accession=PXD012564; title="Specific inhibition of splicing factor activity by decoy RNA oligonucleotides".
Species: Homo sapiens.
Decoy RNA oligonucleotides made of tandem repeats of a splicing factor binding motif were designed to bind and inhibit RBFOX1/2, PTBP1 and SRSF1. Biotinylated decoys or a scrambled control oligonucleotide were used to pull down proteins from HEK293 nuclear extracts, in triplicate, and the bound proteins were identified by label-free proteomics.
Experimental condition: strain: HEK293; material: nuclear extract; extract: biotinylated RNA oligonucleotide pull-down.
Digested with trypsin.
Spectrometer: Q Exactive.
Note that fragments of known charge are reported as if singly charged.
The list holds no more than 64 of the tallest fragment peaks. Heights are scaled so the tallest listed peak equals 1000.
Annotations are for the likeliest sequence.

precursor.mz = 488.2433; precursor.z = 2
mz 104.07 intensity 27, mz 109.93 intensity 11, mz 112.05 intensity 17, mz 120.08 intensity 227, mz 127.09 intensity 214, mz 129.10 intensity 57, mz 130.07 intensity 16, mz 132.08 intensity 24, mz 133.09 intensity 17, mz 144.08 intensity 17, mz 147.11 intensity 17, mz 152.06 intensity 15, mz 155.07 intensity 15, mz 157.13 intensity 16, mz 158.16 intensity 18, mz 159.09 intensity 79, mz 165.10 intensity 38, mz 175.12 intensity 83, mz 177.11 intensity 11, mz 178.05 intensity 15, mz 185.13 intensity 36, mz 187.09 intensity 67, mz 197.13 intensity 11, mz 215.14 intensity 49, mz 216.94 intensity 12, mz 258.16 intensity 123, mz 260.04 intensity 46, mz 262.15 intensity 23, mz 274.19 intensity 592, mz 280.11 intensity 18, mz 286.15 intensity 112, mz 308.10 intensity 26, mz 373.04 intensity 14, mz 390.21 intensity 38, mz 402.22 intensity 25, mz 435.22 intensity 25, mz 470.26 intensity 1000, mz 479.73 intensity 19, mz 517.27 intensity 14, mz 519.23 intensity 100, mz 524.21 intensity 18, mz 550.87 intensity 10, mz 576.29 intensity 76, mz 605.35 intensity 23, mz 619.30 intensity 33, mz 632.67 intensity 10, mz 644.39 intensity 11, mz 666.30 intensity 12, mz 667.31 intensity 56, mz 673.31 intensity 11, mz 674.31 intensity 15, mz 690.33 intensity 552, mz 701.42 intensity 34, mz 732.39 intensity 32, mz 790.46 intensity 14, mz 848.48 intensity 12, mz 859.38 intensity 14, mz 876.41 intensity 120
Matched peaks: immonium W at 159.09, y1 at 175.12, a2 at 258.16, y2 at 262.15, b2 at 286.15, y3 at 390.21, p-17^2+ at 479.73, y4 at 576.29, y5 at 690.33, y6-17 at 859.38, y6 at 876.41
What it could be: {"VWNWQSR": "99%"}
Calculated mass: 974.4722 Da
Error: -0.2 ppm
Share of listed intensity explained: 29%
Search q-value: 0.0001
Species: Homo sapiens
Order not fixed by the main ion series: none